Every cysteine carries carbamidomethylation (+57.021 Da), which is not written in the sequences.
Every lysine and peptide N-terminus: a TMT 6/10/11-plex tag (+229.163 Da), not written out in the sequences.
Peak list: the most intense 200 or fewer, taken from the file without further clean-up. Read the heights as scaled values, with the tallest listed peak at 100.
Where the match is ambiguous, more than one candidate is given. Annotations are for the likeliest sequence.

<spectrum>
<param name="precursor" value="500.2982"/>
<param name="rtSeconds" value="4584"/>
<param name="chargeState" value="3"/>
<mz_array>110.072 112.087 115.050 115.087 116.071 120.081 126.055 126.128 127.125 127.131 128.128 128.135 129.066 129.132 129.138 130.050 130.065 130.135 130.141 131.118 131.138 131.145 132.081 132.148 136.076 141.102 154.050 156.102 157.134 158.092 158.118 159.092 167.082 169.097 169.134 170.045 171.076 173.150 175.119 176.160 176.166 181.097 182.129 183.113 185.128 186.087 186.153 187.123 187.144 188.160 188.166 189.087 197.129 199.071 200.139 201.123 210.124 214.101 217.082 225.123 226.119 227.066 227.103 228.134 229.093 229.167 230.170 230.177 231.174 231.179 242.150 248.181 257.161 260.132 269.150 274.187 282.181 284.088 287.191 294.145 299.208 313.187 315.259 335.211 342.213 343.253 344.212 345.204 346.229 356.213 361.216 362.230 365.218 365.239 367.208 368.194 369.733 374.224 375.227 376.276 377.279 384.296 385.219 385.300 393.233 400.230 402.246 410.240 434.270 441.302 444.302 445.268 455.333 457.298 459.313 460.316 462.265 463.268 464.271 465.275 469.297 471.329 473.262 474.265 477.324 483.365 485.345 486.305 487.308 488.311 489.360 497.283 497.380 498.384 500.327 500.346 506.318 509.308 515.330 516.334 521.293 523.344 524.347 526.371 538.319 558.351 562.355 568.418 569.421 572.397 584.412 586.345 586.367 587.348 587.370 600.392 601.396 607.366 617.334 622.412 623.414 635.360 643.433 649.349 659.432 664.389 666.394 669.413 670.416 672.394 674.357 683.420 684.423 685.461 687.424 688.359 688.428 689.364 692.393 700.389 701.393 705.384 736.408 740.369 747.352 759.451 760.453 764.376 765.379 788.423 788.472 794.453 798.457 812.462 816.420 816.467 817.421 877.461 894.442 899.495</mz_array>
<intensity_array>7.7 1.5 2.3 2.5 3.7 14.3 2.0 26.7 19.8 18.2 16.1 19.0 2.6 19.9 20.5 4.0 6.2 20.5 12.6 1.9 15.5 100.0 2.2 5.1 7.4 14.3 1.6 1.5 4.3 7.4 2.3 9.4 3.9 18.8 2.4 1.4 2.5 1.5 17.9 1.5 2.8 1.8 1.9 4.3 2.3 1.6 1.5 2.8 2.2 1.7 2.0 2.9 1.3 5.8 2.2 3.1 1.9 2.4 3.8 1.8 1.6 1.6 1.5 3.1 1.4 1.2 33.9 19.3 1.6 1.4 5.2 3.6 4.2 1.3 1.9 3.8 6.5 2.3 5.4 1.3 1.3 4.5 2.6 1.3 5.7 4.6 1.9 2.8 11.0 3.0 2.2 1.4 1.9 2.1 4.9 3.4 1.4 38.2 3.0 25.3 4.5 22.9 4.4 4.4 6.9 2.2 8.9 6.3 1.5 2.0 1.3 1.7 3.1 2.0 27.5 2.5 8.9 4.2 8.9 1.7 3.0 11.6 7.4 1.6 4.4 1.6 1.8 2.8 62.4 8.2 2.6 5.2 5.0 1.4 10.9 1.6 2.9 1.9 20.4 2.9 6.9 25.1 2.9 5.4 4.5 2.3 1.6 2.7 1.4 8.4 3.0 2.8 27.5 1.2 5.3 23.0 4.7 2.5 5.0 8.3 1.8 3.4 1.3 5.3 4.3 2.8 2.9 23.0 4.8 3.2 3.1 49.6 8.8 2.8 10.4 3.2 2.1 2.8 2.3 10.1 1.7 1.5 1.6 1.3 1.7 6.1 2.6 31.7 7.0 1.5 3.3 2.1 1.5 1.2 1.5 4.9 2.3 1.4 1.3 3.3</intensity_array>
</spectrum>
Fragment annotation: 175.119 [y1], 274.187 [y2], 402.246 [y3], 515.330 [y4], 586.367 [y5], 683.420 [y6], 342.213 [y6++], 812.462 [y7], 899.495 [y8], 287.191 [b1], 374.224 [b2], 487.308 [b3], 600.392 [b4], 687.424 [b5], 816.467 [b6], 158.092 [y1-NH3], 257.161 [y2-NH3], 385.219 [y3-NH3], 666.394 [y6-NH3], 794.453 [y7-H2O], 356.213 [b2-H2O], 469.297 [b3-H2O], 669.413 [b5-H2O], 798.457 [b6-H2O], 346.229 [a2], 459.313 [a3], 572.397 [a4], 659.432 [a5], 788.472 [a6], 141.102 [int(PA-CO)], 157.134 [int(AI-CO)], 169.097 [int(PA)], 183.113 [int(SL-H2O)], 185.128 [int(AI)], 189.087 [int(SE-CO)], 199.071 [int(SE-H2O)], 200.139 [int(QV-CO)], 201.123 [int(SL)], 217.082 [int(SE)], 227.103 [int(EP)], 228.134 [int(QV)], 242.150 [int(IQ)], 282.181 [int(PAI)], 313.187 [int(AIQ)], 410.240 [int(PAIQ)], 509.308 [int(PAIQV)], 112.087 [imm. R-NH3], 230.170 [cleaved tag], 126.128 [reporter ion], 127.125 [reporter ion], 127.131 [reporter ion], 128.128 [reporter ion], 128.135 [reporter ion], 129.132 [reporter ion], 129.138 [reporter ion], 130.135 [reporter ion], 130.141 [reporter ion], 131.138 [reporter ion], 131.145 [reporter ion], 132.148 [reporter ion isotope], 231.174 [cleaved tag isotope], 375.227 [b2 isotope], 460.316 [a3 isotope], 488.311 [b3 isotope], 516.334 [y4 isotope], 587.370 [y5 isotope], 601.396 [b4 isotope], 670.416 [b5-H2O isotope], 684.423 [y6 isotope], 688.428 [b5 isotope]
Best hit: GSLLSEPAIQVR (prob. 0.99)
Precursor error: +0.7 ppm; Share of listed intensity explained: 62%; Cleavages seen: 11 of 11; Protein match: Kinesin-like protein KIF13B (KIF13B, Q9NQT8); Species: Homo sapiens; Observed mass: 1497.873 Da; Residues whose order the peaks leave open: none

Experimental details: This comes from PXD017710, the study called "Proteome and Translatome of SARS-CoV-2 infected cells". The analysed material came from Homo sapiens. Sample conditions: run type: fraction series; material: cells; fraction: 5. Digested with trypsin. Instrument = Q Exactive HF; fragmentation = HCD.